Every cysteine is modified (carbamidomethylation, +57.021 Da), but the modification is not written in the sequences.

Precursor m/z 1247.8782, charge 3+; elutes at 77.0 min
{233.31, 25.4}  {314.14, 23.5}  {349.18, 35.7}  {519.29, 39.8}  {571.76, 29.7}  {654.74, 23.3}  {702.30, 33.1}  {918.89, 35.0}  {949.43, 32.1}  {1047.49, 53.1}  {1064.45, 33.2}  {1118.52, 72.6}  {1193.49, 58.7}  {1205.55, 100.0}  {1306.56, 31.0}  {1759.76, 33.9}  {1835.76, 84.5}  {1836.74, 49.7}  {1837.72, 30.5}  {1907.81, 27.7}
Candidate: HALAGDGPGEAAASPEAEQFPESSELEDDDAEGLSSR
Reliability: good
Modified residues: none
Explained intensity: 71%
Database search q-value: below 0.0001
Protein: Sorting nexin-21 (SNX21, Q969T3)
Location: 20-56
Measured neutral mass: 3740.613 Da
Residues the ladder does not order: H1-A12, P15-Q19, P21-E25, D29-E32, G33-L34, S35-R37
Peaks accounted for:
{233.31, 25.4}[?]  {314.14, 23.5}[?]  {349.18, 35.7}[y3]  {519.29, 39.8}[y5]  {571.76, 29.7}[?]  {654.74, 23.3}[?]  {702.30, 33.1}[int PEAEQF]  {918.89, 35.0}[?]  {949.43, 32.1}[y9]  {1047.49, 53.1}[b12]  {1064.45, 33.2}[y10]  {1118.52, 72.6}[b13]  {1193.49, 58.7}[y11]  {1205.55, 100.0}[b14]  {1306.56, 31.0}[y12]  {1759.76, 33.9}[b19]  {1835.76, 84.5}[y17]  {1836.74, 49.7}[?]  {1837.72, 30.5}[?]  {1907.81, 27.7}[?]

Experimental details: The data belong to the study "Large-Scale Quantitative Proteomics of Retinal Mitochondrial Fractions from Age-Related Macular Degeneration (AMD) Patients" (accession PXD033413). This sample is of Homo sapiens origin. Conditions of this sample: material: retinal pigment epithelium, organelle-enriched fraction; clinical group: early AMD (Minnesota Grading System stage 2). Protein digestion was performed with trypsin. The data come from Orbitrap Fusion Lumos.